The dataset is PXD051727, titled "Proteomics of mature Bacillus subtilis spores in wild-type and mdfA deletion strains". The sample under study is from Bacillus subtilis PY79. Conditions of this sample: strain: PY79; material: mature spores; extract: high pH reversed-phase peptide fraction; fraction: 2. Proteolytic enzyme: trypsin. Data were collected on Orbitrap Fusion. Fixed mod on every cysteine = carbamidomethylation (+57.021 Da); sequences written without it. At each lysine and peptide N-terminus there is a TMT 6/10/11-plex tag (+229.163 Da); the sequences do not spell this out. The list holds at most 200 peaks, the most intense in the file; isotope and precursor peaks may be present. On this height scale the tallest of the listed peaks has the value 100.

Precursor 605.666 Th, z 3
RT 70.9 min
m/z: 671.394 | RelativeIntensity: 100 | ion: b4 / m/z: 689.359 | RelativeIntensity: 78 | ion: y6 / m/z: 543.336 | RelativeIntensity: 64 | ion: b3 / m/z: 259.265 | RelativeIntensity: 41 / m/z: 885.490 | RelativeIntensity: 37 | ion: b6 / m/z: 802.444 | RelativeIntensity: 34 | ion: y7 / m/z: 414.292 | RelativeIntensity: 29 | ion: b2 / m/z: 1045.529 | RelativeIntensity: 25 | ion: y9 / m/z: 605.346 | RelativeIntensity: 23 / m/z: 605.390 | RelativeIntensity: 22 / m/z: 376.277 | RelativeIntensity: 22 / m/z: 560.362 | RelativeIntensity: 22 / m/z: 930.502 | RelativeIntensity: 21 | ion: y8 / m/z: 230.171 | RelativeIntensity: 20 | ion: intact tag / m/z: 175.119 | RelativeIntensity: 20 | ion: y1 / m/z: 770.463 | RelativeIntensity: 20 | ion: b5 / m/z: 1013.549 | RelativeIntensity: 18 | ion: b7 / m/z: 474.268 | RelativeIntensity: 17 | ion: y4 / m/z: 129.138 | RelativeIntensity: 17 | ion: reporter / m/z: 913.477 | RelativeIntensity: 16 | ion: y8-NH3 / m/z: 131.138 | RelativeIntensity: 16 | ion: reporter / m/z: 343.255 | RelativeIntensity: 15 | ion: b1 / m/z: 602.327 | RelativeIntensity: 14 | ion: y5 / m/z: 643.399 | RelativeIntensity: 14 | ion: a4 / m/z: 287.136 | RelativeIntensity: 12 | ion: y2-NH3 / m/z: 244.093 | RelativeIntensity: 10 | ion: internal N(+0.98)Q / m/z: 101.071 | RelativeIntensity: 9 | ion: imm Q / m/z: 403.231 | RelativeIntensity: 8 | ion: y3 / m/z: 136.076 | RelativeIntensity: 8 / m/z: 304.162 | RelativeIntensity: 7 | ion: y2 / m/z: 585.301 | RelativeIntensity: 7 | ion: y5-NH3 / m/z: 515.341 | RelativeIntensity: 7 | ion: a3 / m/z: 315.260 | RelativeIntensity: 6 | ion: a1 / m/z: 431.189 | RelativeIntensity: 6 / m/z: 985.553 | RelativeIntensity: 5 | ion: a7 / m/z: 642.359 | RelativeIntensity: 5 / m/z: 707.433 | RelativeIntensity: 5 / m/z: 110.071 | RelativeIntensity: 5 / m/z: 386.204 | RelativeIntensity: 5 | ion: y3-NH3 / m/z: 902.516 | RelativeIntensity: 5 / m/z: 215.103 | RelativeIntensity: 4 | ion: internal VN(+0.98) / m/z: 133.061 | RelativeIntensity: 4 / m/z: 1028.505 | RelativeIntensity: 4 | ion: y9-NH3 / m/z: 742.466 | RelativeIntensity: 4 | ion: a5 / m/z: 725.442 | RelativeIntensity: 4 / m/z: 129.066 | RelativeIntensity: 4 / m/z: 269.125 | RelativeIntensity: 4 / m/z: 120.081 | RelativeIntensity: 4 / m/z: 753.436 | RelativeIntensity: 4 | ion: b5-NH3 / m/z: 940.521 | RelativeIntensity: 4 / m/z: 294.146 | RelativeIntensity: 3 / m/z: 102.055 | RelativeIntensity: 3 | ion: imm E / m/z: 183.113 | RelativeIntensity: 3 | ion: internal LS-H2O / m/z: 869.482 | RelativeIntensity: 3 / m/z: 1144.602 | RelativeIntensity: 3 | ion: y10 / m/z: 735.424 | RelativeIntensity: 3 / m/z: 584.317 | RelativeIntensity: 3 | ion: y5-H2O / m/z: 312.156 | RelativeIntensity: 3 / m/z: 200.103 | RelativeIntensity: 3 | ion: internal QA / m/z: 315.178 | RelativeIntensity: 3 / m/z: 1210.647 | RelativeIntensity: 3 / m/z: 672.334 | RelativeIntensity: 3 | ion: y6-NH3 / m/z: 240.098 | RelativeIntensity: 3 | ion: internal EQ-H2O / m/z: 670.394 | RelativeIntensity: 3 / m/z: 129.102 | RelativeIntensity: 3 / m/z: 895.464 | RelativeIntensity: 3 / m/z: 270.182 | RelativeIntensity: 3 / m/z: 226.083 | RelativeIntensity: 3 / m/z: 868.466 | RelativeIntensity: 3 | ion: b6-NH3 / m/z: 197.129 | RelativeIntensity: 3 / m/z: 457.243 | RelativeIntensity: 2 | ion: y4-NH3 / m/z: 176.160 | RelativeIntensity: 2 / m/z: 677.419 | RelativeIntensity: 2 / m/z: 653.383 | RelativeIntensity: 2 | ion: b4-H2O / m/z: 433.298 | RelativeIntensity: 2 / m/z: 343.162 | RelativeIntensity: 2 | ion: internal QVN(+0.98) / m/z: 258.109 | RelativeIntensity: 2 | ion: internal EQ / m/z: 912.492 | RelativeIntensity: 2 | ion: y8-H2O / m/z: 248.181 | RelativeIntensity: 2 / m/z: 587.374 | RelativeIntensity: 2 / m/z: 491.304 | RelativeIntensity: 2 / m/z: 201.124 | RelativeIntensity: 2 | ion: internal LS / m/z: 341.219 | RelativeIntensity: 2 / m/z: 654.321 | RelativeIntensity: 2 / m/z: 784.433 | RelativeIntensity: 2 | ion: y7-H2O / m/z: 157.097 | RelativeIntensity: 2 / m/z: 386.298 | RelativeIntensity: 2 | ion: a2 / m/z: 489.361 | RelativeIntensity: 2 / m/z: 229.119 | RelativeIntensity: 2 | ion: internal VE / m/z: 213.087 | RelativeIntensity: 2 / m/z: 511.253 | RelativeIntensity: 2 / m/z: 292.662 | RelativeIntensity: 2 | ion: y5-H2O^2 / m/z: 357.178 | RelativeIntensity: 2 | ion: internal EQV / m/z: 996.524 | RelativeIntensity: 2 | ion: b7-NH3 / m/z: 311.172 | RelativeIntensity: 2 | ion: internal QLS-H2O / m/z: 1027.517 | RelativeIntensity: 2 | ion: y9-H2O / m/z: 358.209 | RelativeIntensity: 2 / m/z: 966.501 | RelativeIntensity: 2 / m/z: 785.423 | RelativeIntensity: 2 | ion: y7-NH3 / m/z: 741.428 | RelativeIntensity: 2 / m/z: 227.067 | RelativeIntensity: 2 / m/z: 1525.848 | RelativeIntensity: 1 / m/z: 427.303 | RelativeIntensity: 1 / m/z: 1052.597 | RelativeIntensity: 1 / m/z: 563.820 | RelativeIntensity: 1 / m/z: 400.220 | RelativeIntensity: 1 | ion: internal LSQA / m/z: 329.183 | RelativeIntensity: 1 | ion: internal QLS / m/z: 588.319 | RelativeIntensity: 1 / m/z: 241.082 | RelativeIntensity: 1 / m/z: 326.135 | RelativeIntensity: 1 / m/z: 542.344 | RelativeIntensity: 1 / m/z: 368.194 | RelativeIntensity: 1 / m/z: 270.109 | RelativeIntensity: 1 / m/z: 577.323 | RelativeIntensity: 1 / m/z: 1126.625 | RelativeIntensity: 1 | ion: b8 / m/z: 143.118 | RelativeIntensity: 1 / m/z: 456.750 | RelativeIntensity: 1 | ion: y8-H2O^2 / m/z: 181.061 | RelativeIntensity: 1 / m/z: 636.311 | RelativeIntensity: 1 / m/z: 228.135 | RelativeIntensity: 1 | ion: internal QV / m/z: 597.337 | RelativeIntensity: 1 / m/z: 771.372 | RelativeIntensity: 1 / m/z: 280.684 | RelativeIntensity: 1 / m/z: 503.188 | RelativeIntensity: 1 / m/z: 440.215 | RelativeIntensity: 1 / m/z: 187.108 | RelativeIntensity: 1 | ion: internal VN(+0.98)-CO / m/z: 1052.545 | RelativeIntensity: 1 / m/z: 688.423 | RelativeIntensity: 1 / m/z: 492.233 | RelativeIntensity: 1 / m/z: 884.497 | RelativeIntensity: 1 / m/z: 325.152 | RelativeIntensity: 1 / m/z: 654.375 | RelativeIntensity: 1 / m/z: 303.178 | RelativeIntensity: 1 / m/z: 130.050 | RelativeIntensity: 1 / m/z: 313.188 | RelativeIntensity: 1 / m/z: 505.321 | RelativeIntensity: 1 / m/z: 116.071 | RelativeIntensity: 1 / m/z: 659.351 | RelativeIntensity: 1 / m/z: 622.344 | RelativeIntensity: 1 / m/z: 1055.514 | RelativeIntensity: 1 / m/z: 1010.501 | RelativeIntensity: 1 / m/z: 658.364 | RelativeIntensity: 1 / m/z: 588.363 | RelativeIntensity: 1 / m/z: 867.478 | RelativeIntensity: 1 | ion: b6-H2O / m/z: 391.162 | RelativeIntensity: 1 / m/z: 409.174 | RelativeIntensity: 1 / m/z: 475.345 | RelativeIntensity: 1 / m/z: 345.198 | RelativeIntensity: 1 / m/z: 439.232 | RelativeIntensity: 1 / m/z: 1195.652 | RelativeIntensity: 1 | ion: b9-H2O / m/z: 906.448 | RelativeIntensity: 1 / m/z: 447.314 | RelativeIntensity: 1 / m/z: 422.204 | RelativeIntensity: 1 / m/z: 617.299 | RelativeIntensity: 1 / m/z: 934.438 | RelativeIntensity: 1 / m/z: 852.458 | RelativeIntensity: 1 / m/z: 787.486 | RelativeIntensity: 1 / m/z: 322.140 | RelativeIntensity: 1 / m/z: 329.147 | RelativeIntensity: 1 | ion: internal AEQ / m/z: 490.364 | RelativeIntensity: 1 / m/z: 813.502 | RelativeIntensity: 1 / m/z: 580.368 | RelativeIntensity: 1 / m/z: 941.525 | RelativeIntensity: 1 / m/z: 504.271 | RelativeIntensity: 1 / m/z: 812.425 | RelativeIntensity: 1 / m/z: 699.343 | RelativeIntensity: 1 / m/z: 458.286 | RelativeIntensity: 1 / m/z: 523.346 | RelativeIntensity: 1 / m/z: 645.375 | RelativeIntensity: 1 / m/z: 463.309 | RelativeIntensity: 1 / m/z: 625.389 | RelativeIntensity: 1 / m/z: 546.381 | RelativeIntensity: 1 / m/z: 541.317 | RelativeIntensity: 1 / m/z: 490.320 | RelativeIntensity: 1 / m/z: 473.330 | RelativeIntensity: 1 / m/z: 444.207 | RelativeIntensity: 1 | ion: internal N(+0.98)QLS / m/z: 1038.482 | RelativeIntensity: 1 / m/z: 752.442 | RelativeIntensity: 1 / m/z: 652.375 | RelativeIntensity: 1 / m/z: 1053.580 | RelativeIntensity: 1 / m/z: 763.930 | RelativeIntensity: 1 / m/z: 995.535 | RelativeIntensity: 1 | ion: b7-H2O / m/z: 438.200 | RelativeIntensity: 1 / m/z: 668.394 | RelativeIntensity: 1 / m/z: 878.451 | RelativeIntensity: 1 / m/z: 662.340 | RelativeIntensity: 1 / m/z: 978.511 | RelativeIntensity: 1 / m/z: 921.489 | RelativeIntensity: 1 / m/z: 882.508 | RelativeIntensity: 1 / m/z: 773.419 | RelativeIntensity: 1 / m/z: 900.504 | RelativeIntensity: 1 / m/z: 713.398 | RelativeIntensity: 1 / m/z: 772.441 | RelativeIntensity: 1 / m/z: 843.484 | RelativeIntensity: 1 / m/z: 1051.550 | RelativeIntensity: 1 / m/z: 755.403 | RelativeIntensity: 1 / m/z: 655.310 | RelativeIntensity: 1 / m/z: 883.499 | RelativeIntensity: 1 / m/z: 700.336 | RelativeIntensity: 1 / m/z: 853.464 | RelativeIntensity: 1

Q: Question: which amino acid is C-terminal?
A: Arginine, written R.

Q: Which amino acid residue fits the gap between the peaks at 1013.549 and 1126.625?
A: A gap of 113.076 fits leucine or isoleucine (L/I), residue mass 113.084.

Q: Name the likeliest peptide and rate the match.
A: IAEQVN(+0.98)QLSQAVER
ID confidence: 99%

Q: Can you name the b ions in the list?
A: b1, b2, b3, b4, b5, b6, b7 and b8.